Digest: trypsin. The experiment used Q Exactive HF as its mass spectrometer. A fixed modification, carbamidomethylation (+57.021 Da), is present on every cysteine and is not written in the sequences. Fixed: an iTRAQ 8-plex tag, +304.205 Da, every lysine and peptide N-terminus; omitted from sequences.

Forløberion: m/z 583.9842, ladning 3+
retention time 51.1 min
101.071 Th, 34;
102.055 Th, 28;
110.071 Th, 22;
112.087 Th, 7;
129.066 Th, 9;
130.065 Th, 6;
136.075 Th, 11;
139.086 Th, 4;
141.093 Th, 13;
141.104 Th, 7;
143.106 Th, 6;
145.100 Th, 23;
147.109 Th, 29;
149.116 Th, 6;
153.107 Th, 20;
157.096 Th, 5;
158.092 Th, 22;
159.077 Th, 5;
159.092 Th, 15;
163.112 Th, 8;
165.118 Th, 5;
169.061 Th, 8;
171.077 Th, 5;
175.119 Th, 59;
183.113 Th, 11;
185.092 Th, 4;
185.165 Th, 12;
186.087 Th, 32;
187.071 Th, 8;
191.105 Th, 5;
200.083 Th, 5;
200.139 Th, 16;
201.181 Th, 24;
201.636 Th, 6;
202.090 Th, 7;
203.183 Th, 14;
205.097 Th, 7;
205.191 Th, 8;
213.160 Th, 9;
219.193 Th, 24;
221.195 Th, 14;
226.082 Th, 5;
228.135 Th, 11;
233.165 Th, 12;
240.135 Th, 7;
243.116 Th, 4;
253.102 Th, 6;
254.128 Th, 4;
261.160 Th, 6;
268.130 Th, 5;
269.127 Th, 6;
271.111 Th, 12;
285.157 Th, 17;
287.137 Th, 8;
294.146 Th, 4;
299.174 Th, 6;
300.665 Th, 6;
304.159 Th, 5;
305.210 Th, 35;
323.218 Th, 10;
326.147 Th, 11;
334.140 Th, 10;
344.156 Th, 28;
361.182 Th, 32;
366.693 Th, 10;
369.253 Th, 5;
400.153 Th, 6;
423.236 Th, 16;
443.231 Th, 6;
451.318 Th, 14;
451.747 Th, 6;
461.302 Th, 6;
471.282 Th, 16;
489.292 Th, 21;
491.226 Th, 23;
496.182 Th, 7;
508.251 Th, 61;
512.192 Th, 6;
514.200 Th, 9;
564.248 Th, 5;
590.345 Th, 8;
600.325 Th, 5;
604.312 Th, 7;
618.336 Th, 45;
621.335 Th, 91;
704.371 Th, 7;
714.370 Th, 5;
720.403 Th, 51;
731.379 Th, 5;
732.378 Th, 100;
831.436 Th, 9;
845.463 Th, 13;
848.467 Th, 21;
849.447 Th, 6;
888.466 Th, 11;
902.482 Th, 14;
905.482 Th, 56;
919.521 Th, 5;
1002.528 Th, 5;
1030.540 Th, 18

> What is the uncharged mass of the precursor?
Take the m/z, subtract 1.00728, multiply what remains by 3, and you get 1748.931 Da.

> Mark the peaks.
{"175.119": "y1", "304.159": "y2", "361.182": "y3", "508.251": "y4", "621.335": "y5", "720.403": "y6", "848.467": "y7", "905.482": "y8", "489.292": "b2", "618.336": "b3", "732.378": "b4", "845.463": "b5", "902.482": "b6", "1030.540": "b7", "158.092": "y1-NH3", "287.137": "y2-NH3", "344.156": "y3-NH3", "491.226": "y4-NH3", "604.312": "y5-NH3", "831.436": "y7-NH3", "888.466": "y8-NH3", "471.282": "b2-H2O", "600.325": "b3-H2O", "714.370": "b4-H2O", "461.302": "a2", "590.345": "a3", "159.077": "internal GE-CO", "169.061": "internal GE-H2O", "185.165": "internal VL-CO", "186.087": "internal GQ", "187.071": "internal GE", "200.139": "internal NL-CO", "205.097": "internal FG", "213.160": "internal VL", "228.135": "internal NL", "233.165": "internal LF-CO", "261.160": "internal LF", "285.157": "internal NLG", "334.140": "internal FGE", "101.071": "immonium Q", "102.055": "immonium E", "112.087": "immonium R-NH3", "305.210": "whole tag"}

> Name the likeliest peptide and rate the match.
1) PSENLGQVLFGER [99%]

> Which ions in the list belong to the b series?
b2, b3, b4, b5, b6 and b7.

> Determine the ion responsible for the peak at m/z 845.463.
The ion at m/z 845.463 is b5, corresponding to the first 5 residues (PSENL), charge 1+.